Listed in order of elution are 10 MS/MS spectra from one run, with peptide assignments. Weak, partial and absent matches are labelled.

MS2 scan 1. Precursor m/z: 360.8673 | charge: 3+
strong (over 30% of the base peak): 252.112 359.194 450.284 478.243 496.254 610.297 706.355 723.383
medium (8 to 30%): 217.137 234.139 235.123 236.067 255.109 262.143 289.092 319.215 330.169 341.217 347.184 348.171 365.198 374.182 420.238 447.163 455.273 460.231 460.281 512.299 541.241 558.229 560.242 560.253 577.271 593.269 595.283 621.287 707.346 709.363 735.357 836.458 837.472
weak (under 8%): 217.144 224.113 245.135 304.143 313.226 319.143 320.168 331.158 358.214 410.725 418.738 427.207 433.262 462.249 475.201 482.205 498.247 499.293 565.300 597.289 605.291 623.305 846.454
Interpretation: IMLLNHPDK
Estimated probability: 99%
Peak identities: a2 217.137, int. NH-CO 224.113, b2 245.135, int. NH 252.112, y2 262.143, int. LLN 341.217, b3 358.214, y3 359.194, int. LNH 365.198, y7(2+) 418.738, int. LNHP 462.249, y4-H2O 478.243, y4 496.254, y5-NH3 593.269, y5 610.297, y6-NH3 706.355, y6 723.383, y7 836.458

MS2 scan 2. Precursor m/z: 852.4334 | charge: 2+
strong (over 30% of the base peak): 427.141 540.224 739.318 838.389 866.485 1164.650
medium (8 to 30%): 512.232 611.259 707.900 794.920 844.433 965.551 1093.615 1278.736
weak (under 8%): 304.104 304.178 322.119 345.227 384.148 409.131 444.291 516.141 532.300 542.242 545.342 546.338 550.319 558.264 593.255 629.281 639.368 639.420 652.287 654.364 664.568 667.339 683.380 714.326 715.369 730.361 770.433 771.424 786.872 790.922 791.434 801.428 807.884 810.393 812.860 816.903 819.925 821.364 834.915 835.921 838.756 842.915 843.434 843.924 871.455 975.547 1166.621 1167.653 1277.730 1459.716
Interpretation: DC[+71.0371]HLAQVPSHTVVAR
Estimated probability: 99%
Peak identities: y3 345.227, b3-H2O 409.131, b3 427.141, y4 444.291, a4 512.232, b4 540.224, y5 545.342, b5-H2O 593.255, b5 611.259, y12(2+) 639.368, y13(2+) 707.900, b6 739.318, y14(2+) 794.920, a7 810.393, b7-NH3 821.364, b7 838.389, precursor-H2O(2+) 843.434, precursor-NH3(2+) 843.924, y8 866.485, y9 965.551, y10 1093.615, y11 1164.650, y12 1277.730, y12 iso1 1278.736

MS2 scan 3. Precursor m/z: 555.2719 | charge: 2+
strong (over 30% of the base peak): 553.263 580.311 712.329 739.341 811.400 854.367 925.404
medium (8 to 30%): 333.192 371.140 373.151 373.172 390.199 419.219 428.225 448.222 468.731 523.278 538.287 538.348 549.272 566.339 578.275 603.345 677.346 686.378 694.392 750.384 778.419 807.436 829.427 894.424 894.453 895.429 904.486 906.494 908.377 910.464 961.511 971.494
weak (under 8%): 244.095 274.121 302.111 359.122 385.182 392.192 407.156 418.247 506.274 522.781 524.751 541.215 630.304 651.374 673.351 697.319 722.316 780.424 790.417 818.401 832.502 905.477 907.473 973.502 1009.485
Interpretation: AIADWYNEK
Estimated probability: 95%
Peak identities: int. ADW 373.151, y3-NH3 373.172, y3 390.199, int. YNE 407.156, y4 553.263, y5-NH3 722.316, y5 739.341, y6 854.367, y7-NH3 908.377, y7 925.404

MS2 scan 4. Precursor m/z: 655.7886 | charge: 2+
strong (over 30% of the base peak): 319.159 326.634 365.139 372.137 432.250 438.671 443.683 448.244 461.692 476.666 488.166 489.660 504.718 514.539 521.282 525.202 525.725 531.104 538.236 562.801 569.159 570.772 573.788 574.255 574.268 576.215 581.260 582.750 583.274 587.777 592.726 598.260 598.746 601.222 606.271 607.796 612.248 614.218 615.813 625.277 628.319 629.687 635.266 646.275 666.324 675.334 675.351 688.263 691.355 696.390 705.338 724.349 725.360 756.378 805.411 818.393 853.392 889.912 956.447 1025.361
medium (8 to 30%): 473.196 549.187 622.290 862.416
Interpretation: DADDAVYELDGK
Estimated probability: 50%
Peak identities: y3 319.159, y4 432.250, b5 488.166, y6 724.349, y7-H2O 805.411

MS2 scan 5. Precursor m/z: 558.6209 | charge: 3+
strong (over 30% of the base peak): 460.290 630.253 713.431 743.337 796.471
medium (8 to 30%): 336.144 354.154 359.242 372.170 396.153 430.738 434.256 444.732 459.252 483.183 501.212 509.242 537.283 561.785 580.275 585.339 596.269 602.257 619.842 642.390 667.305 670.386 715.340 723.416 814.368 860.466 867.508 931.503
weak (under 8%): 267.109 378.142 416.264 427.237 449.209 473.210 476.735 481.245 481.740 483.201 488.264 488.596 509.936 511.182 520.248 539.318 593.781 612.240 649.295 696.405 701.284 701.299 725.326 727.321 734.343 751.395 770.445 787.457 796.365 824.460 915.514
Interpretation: no peptide assigned

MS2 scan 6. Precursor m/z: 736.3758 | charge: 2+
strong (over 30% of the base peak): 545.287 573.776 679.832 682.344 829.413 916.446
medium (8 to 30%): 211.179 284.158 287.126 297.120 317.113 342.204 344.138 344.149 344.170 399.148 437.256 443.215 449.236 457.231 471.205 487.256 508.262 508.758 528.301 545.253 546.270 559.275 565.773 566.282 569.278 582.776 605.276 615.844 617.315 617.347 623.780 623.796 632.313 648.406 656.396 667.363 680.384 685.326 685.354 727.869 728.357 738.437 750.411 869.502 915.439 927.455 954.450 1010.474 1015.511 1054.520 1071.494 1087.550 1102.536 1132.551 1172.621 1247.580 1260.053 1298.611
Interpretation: LLDDVSFHPC[+71.0371]VR
Estimated probability: 99%
Peak identities: b3 342.204, int. LDDV 443.215, b4 457.231, y8(2+) 508.262, y4 545.287, y9(2+) 565.773, y11(2+) 679.832, y5 682.344, y6 829.413, y7 916.446, b8 927.455, y8 1015.511

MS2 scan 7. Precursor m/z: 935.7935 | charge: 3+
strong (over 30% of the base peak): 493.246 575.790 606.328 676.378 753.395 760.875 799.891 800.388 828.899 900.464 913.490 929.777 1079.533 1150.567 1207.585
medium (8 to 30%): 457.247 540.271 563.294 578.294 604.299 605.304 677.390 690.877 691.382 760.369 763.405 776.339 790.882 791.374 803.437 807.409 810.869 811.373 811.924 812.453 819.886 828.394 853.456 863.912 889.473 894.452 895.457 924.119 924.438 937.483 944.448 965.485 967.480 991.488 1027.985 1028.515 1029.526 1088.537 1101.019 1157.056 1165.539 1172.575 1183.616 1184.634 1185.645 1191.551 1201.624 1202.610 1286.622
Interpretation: HTGPGILSMANAGPNTNGSQFFIC[+71.0371]TAK
Estimated probability: 99%
Peak identities: y4 493.246, b11(2+) 540.271, b6 563.294, b12(2+) 575.790, b13(2+) 604.299, y5 606.328, b7 676.378, y6 753.395, b16(2+) 760.369, b16(2+) iso1 760.875, b8 763.405, y14-H2O(2+) 790.882, y14-NH3(2+) 791.374, y14(2+) 799.891, y15-NH3(2+) 819.886, y15(2+) 828.394, y15(2+) iso1 828.899, y16(2+) 863.912, b9 894.452, b9 iso1 895.457, y7 900.464, precursor-H2O(3+) 929.777, b20-H2O(2+) 944.448, b10 965.485, y8 1028.515, b11 1079.533, b12 1150.567, b23(2+) 1157.056, y10 1172.575, b13 1207.585, y11 1286.622

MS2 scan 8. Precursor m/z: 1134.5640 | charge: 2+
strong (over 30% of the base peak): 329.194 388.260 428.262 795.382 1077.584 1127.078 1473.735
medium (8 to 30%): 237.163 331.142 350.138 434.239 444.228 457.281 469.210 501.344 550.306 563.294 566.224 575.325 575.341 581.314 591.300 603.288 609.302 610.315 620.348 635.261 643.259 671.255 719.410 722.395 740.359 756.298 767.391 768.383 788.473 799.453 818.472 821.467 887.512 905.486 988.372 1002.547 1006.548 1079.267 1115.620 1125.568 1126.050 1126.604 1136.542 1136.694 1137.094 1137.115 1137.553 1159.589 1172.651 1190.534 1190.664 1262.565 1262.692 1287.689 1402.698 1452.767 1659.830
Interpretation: GGFSIFWADDGLDTGDLLLQK
Estimated probability: 99%
Peak identities: b4-H2O 331.142, y3 388.260, b5-H2O 444.228, y4 501.344, b6-H2O 591.300, b6 609.302, a7 767.391, b7 795.382, y8 887.512, y9 1002.547, y10 1115.620, precursor-H2O(2+) 1125.568, precursor-NH3(2+) 1126.050, y11 1172.651, y12 1287.689, y13 1402.698, y14 1473.735, y15 1659.830
Further peaks fit a co-eluting peptide: YDAFC[+71.0371]FTSALAGQVFFVPGR (2+), giving y3 329.194, y4 428.262, y6 722.395, y7 821.467, y9 1006.548, y10 1077.584, y11 1190.664

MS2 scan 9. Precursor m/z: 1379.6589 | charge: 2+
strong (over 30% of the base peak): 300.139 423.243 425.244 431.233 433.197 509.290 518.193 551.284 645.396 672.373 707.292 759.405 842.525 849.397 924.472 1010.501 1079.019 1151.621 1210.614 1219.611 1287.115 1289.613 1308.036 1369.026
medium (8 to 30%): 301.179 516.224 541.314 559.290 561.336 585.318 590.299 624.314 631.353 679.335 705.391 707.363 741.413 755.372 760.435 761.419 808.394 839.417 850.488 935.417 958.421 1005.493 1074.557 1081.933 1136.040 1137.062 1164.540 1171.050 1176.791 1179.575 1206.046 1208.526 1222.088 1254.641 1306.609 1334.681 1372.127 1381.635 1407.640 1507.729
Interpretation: VSMILQSPAFC[+71.0371]EELESMIQEQFK
Estimated probability: 90%
Peak identities: b3-H2O 300.139, b4 431.233, y4 551.284, b6 672.373, y5 679.335, b7 759.405, b8-NH3 839.417, y8 1010.501, b10 1074.557, y19(2+) 1164.540

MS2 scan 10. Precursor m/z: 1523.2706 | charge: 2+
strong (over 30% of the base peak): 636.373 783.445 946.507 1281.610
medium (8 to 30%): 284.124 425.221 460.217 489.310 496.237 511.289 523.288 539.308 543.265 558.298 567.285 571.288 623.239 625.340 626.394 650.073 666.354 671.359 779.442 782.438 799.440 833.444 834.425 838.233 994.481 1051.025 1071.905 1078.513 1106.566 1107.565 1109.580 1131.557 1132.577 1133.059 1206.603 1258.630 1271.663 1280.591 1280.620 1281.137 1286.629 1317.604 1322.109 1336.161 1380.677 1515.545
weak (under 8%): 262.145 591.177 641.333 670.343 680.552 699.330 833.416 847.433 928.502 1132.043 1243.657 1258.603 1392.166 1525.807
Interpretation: YLVLFFYPLDFTFVC[+71.0371]PTEIVAFSDK
Estimated probability: 90%
Peak identities: b4 489.310, y4 496.237, y5 567.285, int. LFFY 571.288, b5 636.373, y6 666.354, y7 779.442, b6 783.445, b7-H2O 928.502, b7 946.507, y10 1106.566, y19(2+) 1132.043, b10 1271.663, y11 1280.620

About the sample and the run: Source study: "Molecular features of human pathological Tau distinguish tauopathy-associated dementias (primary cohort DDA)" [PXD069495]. The biological source of the sample is Homo sapiens. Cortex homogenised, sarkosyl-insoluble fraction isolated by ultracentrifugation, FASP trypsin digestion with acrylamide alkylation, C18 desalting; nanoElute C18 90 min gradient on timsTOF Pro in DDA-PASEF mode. Conditions of this sample: material: cerebral cortex; clinical group: chronic traumatic encephalopathy; extract: sarkosyl-insoluble fraction. Protease used: trypsin. The measurements were made on timsTOF Pro.